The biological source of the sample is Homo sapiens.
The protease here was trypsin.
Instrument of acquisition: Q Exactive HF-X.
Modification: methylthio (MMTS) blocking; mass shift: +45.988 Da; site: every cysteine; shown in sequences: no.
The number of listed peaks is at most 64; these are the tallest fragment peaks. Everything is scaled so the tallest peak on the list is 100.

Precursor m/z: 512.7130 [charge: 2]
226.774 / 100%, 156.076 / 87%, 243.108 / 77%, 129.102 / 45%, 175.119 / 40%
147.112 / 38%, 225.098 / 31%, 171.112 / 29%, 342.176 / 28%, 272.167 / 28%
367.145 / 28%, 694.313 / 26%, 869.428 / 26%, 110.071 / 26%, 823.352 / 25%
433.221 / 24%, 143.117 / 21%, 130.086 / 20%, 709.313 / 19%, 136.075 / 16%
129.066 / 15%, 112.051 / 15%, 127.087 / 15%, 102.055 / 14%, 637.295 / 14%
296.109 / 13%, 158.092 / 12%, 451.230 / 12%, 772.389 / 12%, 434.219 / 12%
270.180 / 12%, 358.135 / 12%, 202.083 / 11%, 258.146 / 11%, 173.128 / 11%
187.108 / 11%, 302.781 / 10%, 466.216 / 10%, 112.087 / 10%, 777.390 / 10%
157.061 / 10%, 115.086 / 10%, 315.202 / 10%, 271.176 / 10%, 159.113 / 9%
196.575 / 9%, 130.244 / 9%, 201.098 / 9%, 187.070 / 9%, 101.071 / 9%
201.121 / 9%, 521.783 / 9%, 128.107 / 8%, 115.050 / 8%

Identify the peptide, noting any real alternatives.
#1 NSNNEVACK (secure)

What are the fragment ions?
- 129.102: y1-H2O
- 147.112: y1
- 225.098: y4-NH3^2+
- 367.145: y3
- 823.352: y7
- 130.086: y1-NH3
- 709.313: y6
- 102.055: Imm-E
- 296.109: y2
- 202.083: b2
- 466.216: y4

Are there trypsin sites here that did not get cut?
No, none.

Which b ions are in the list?
b2.